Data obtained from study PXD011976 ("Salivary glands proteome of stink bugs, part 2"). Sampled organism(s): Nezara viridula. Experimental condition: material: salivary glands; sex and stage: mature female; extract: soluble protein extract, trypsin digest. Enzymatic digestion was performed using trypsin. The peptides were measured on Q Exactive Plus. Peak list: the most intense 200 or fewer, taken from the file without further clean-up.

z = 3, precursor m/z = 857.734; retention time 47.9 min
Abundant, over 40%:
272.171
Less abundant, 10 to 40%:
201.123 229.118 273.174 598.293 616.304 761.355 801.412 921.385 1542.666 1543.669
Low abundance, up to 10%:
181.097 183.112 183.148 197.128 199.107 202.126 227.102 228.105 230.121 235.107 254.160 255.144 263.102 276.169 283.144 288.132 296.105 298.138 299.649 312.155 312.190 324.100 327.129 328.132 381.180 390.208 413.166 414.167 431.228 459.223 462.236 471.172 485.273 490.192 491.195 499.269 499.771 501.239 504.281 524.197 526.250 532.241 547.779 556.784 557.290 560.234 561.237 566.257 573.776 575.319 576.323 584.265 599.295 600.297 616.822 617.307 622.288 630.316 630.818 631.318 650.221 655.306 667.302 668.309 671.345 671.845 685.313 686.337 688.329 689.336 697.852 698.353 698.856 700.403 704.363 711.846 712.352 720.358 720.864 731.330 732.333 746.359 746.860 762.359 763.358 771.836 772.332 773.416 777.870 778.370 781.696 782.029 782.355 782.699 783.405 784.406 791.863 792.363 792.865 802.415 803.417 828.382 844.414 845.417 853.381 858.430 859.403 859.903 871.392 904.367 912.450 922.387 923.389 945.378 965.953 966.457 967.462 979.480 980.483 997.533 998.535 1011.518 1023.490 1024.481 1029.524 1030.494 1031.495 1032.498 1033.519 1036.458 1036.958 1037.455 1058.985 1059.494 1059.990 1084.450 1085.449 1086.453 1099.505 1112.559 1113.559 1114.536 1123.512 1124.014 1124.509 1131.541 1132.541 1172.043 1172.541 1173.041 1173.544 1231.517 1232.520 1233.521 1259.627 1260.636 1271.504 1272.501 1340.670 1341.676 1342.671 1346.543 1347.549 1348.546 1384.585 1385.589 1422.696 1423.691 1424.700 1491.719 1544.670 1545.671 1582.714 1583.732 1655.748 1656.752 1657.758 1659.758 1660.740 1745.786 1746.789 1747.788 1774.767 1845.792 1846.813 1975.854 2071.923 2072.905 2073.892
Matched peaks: 272.171 [y2] | 598.293 [y5] | 921.385 [y7] | 201.123 [a2] | 761.355 [y6] | 1542.666 [y12] | 229.118 [b2] | 273.174 [y2 isotope] | 1543.669 [y12 isotope] | 227.102 [internal EP] | 1172.541 [y19²⁺ isotope] | 327.129 [internal PND] | 922.387 [y7 isotope] | 413.166 [internal PEAD] | 1084.450 [y8] | 599.295 [y5 isotope] | 199.107 [internal EP-CO] | 688.329 [internal PEADFK] | 312.155 [internal PVD] | 1172.043 [y19²⁺] | 762.359 [y6 isotope] | 1173.041 [y19²⁺ 2nd isotope] | 782.029 [y19³⁺ isotope] | 298.138 [internal PEA] | 1346.543 [y10] | 1544.670 [y12 2nd isotope] | 1231.517 [y9] | 1085.449 [y8 isotope] | 560.234 [internal PEADF] | 490.192 [internal YPND] | 1059.494 [y17²⁺ isotope] | 1347.549 [y10 isotope] | 1655.748 [y13] | 966.457 [y15²⁺ isotope] | 296.105 [internal YC[Carbamidomethyl]-CO] | 324.100 [internal YC[Carbamidomethyl]] | 689.336 [internal PEADFK isotope] | 781.696 [y19³⁺] | 1232.520 [y9 isotope] | 923.389 [y7 2nd isotope] | 1656.752 [y13 isotope] | 622.288 [internal PVDFY] | 1029.524 [b9] | 771.836 [y12²⁺] | 255.144 [y2-NH3] | 1058.985 [y17²⁺] | 1123.512 [y18²⁺] | 459.223 [internal PVDF] | 1124.014 [y18²⁺ isotope] | 1059.990 [y17²⁺ 2nd isotope] | 202.126 [a2 isotope] | 504.281 [internal DFKL] | 299.649 [y5²⁺] | 1173.544 [y19²⁺ 3rd isotope] | 197.128 [internal PV] | 276.169 [internal FK] | 1124.509 [y18²⁺ 2nd isotope] | 965.953 [y15²⁺] | 772.332 [y12²⁺ isotope] | 561.237 [internal PEADF isotope] | 600.297 [y5 2nd isotope] | 414.167 [internal PEAD isotope] | 501.239 [y4] | 763.358 [y6 2nd isotope] | 328.132 [internal PND isotope] | 828.382 [y13²⁺] | 254.160 [y2-H2O] | 230.121 [b2 isotope] | 904.367 [y7-NH3] | 526.250 [b5] | 1545.671 [y12 3rd isotope] | 1348.546 [y10 2nd isotope] | 235.107 [internal DF-CO] | 381.180 [y6²⁺] | 1011.518 [b9-H2O] | 1086.453 [y8 2nd isotope] | 1657.758 [y13 2nd isotope] | 1340.670 [b12] | 263.102 [internal DF] | 228.105 [internal EP isotope] | 491.195 [internal YPND isotope] | 1233.521 [y9 2nd isotope] | 462.236 [internal ADFK]
Proposed sequence: VEPEADFKLPVDFYC[Carbamidomethyl]YPNDPR
Certainty: confident, 99%
Modifications: carbamidomethylation on C15
Formula: C118H167N27O36S
Calculated mass: 2570.1788 Da
Bonds covered: 15 of 20
Observed mass: 2570.180 Da
Order taken from the database: V1-E2, F7-K8, P10-V11, N18-D19, P20-R21
Likely co-fragmented peptide: GDSGGPLTWLDPETNR (2+), giving 390.208 [y3] | 584.265 [b7] | 616.304 [y5] | 685.313 [b8] | 731.330 [y6] | 844.414 [y7] | 871.392 [b9] | 1030.494 [y8] | 1099.505 [b11] | 1131.541 [y9] | 1341.676 [y11]